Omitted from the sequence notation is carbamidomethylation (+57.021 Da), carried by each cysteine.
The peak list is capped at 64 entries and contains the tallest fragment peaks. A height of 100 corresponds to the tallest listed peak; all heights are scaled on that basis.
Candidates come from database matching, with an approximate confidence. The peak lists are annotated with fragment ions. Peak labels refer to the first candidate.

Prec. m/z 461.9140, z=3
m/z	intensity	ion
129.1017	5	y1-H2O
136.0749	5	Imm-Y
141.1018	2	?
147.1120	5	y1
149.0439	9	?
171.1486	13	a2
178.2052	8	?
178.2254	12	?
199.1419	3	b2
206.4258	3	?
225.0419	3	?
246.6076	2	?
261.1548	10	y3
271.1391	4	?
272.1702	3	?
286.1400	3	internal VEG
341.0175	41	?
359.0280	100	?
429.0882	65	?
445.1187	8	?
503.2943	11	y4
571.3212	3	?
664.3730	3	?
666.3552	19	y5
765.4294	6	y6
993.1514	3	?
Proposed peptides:
  VVEGSFVYK(+114.04)GGK (0.98)
Modified residues: a diglycine remnant of ubiquitin on K9 | Elemental formula: C63H98N16O19 | Theoretical neutral mass: 1382.7194 Da | Mass error: +0.5 ppm | Explained intensity: 23% | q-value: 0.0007 | From protein: Rab GDP dissociation inhibitor alpha (GDI1, P31150) | Location: 104-115 | Organism: Homo sapiens | Observed mass: 1382.720 Da | Order not shown by the fragments: E3-F6

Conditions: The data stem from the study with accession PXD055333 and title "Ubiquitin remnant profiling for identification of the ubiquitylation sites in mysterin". The biological material was derived from Homo sapiens. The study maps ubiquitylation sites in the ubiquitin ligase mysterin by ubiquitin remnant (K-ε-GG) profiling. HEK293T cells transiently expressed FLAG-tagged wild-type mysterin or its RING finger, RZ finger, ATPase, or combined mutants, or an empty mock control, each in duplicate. Sample conditions: strain: HEK293T; material: cells; genotype: mysterin RING finger and RZ finger mutant (H4014N/H4509A) overexpression; extract: K-ε-GG ubiquitin remnant peptide enrichment. Proteolysis was carried out with trypsin. Instrument: Orbitrap Fusion Lumos (fragmentation by HCD).